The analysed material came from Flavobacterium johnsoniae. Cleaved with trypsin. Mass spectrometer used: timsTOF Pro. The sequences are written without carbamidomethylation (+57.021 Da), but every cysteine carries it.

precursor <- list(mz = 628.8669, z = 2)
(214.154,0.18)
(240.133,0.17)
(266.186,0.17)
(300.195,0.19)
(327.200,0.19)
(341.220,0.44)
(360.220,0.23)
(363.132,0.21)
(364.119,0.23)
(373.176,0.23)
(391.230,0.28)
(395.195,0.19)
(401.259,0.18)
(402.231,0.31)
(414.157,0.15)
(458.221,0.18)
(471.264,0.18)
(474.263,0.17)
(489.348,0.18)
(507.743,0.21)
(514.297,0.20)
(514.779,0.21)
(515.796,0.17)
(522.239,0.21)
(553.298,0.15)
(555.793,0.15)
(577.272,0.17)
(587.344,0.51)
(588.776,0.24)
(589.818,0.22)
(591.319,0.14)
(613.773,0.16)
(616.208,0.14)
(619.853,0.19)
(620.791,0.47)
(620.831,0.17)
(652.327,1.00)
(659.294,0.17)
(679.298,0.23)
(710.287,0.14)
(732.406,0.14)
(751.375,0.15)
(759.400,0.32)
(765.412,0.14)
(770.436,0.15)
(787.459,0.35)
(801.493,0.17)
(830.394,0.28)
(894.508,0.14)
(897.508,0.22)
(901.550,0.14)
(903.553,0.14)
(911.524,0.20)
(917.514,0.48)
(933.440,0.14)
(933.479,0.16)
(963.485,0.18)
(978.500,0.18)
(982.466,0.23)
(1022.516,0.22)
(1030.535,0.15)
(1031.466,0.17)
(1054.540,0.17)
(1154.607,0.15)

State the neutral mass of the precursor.
Neutral mass = 2 × (m/z − 1.00728) = 1255.719 Da.

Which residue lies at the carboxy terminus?
K, that is, lysine.

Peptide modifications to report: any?
No, none.

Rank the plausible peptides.
IVQESILNVNK (99%)

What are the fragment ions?
b3 = 341.220, y3 = 360.220, y4 = 474.263, y5 = 587.344, prec-H2O^2 = 619.853, y7-NH3 = 770.436, y7 = 787.459, b8 = 897.508

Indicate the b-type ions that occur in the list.
b3 and b8.

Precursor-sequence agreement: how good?
Since the calculated m/z is 628.8641, the error works out to +4.5 ppm.

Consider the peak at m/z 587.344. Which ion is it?
Ion y5 is the peak at m/z 587.344: the last 5 residues (LNVNK), charge 1+.